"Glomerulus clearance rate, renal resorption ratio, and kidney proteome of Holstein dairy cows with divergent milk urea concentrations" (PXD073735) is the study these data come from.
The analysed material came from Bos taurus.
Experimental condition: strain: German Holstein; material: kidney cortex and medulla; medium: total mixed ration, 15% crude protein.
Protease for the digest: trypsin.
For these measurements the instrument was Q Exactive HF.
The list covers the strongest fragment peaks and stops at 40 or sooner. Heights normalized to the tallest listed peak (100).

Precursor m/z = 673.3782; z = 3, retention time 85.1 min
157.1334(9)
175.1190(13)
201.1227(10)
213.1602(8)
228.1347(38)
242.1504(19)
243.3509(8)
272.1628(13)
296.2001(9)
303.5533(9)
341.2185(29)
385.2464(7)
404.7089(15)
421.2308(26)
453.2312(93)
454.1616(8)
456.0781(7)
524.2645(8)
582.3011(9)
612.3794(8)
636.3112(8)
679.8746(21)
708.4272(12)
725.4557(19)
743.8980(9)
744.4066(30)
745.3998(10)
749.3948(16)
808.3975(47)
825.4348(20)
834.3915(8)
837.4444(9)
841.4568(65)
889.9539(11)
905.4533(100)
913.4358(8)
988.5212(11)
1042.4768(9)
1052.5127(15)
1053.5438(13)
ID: LNLLTGLLQFPPELM(+15.99)FR [0.99]
Mods: oxidation on M15; Molecular formula: C95H152N22O24S; Monoisotopic mass: 2017.1071 Da; Explained intensity: 72%; Bond coverage: 9 of 16; From protein: 2-oxoadipate dehydrogenase complex component E1 (DHTKD1, A0A3Q1M6S6); Position in protein: 228-244
Assigned peaks:
| m/z | ion |
|---|---|
| 175.12 | y1 |
| 228.13 | b2 |
| 242.15 | internal LQ |
| 272.16 | internal LTG |
| 341.22 | b3 |
| 385.25 | internal LLTG |
| 404.71 | y6^2+ |
| 421.23 | y7-CH4SO^2+ |
| 453.23 | y7^2+ |
| 582.30 | y4 |
| 612.38 | b6 |
| 708.43 | b7-NH3 |
| 725.46 | b7 |
| 744.41 | y6-CH4SO |
| 808.40 | y6 |
| 841.46 | y7-CH4SO |
| 905.45 | y7 |
| 988.52 | y8-CH4SO |
| 1052.51 | y8 |